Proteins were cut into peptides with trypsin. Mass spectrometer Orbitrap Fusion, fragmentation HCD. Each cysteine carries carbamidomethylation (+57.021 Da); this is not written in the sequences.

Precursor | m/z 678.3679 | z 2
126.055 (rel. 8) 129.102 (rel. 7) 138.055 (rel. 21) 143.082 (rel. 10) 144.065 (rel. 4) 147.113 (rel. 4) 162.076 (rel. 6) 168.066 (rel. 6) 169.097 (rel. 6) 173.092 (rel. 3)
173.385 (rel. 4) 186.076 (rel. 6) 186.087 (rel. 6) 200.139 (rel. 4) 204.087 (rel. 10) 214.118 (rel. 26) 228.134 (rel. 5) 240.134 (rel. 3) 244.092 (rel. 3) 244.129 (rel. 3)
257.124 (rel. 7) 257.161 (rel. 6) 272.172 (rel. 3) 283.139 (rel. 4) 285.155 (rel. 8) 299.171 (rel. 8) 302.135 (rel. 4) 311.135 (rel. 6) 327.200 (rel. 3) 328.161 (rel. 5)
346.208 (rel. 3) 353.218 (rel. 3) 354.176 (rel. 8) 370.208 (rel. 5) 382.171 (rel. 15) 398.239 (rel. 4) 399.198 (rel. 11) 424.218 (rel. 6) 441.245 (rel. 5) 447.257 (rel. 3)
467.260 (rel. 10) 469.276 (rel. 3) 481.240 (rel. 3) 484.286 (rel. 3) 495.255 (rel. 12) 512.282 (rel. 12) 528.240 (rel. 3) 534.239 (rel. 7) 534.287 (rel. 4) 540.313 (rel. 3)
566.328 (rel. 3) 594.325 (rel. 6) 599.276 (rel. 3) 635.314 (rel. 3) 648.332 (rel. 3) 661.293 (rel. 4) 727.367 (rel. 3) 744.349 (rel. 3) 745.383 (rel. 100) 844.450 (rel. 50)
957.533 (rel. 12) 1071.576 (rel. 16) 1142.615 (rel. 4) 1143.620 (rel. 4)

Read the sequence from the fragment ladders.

With a charge of 2+, the precursor at m/z 678.3679 amounts to 1354.721 Da as a neutral molecule.

y series, read from the C-terminus, beginning at water plus a proton (19.018):
y1 147.113: +128.095 = K
y? 346.208: +199.095 = a gap (could be A + Q, in either order)
y? 447.257: +101.049 = T
y? 534.287: +87.030 = S
y? 648.332: +114.045 = N
y? 745.383: +97.051 = P
y? 844.450: +99.067 = V
y? 957.533: +113.083 = L/I
y? 1071.576: +114.043 = N
y? 1142.615: +71.039 = A
Intact peptide (MH+) less the final y ion: 213.11 = a gap (could be G + R, or N + V, in either order)

b ions read from the N-terminal end; the starting point is a proton (1.007):
b2 143.082: +142.075 = maybe A + A
b3 214.118: +71.036 = A
b4 285.155: +71.037 = A
b5 399.198: +114.043 = N
b6 512.282: +113.084 = L/I

Partial sequence: [142.075 Da]AANLVPNST[199.095 Da]K. Mass does not tell L from I, so L stands for either.

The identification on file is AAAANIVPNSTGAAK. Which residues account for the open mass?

- AA: calculated 142.074, observed 142.075
- GAA: calculated 199.096, observed 199.095
Whole peptide: calculated 1354.720 Da, measured 1354.721.

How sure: firm, 99%
Fragment matches:
ion	m/z
y1-H2O	129.10
b2	143.08
y1	147.11
int(AN)	186.09
y2-H2O	200.14
b3	214.12
int(NI)	228.13
int(AAN)	257.12
a4	257.16
b4	285.16
int(ANI)	299.17
int(NIV)	327.20
int(AAAN)	328.16
y4	346.21
int(AANI)	370.21
b5-NH3	382.17
int(ANIV)	398.24
b5	399.20
y5	447.26
a6	484.29
b6-NH3	495.26
b6	512.28
int(PNSTGA)	528.24
y6	534.29
b7-NH3	594.33
y7	648.33
y8-H2O	727.37
y8	745.38
y9	844.45
y10	957.53
y11	1071.58
y12	1142.62
y12 isotope	1143.62